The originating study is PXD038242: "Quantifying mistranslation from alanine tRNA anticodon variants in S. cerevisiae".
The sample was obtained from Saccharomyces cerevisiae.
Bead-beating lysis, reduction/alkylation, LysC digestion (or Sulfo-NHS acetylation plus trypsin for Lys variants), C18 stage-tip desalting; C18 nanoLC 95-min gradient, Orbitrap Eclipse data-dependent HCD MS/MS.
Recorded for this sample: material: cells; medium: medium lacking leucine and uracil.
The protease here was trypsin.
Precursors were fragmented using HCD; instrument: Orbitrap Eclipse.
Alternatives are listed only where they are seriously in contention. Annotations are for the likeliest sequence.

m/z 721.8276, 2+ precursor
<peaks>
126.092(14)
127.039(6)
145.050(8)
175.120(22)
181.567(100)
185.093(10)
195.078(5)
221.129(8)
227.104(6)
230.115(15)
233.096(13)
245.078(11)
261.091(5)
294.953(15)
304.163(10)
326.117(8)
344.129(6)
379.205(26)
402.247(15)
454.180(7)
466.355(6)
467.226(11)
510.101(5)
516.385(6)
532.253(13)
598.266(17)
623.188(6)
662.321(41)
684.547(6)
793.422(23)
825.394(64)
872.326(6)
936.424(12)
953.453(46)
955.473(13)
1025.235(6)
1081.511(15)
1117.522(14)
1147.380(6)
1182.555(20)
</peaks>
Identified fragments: 175.12 = y1; 304.16 = y2; 467.23 = y3; 598.27 = y4; 825.39 = y6; 953.45 = y7; 1081.51 = y8; 1182.56 = y9; 261.09 = b2; 936.42 = y7-NH3; 532.25 = y8-H2O++; 344.13 = b3-H2O; 233.10 = a2; 126.09 = imm K(ac)-NH3
Peptide call: EMTQQGK[+42.0106]MYER
ID confidence: 0.99
Modified residues: acetylation on K7
Molecular formula: C59H95N17O21S2
Precursor error: +5.3 ppm
Share of listed intensity explained: 42%
Source protein: E3 ubiquitin-protein ligase UBR1 (UBR1, P19812)
Location: 258-268
Precursor neutral mass: 1441.641 Da